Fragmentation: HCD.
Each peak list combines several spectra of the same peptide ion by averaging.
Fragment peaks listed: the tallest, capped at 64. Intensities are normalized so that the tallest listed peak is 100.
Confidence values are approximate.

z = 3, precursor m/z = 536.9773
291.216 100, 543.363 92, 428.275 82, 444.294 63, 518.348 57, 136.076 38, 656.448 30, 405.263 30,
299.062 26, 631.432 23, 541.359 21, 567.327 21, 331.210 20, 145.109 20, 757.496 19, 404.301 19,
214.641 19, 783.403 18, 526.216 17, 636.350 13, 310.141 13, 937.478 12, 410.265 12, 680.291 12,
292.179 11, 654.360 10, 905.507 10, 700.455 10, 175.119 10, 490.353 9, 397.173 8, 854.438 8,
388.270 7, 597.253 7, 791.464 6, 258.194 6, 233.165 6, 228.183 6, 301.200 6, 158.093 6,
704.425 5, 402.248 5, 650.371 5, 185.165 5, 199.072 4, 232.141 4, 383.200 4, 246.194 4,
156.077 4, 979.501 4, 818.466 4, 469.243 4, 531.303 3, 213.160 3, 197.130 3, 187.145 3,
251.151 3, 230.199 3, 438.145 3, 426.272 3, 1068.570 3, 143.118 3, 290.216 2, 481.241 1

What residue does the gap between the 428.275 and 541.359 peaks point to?
Subtraction gives 113.084, which matches the residue mass of leucine or isoleucine (L/I) (113.084).

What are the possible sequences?
[iTRAQ4plex]-FILIC[Carbamidomethyl]NYIHK[iTRAQ4plex] (0.99)

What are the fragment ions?
y(1) = 291.216 | y(2) = 428.275 | y(2)++ = 214.641 | y(3) = 541.359 | y(4) = 704.425 | y(5) = 818.466 | b(1) = 292.179 | b(2) = 405.263 | b(3) = 518.348 | b(4) = 631.432 | b(5) = 791.464 | b(6) = 905.507 | b(7) = 1068.570 | y(2)-H2O = 410.265 | y(6)-NH3++ = 481.241 | a(3) = 490.353 | precursor-NH3+++ = 531.303 | internal-IH = 251.151 | internal-C[Carbamidomethyl]NY = 438.145 | immonium Y = 136.076 | intact tag = 145.109

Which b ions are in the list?
b1, b2, b3, b4, b5, b6 and b7.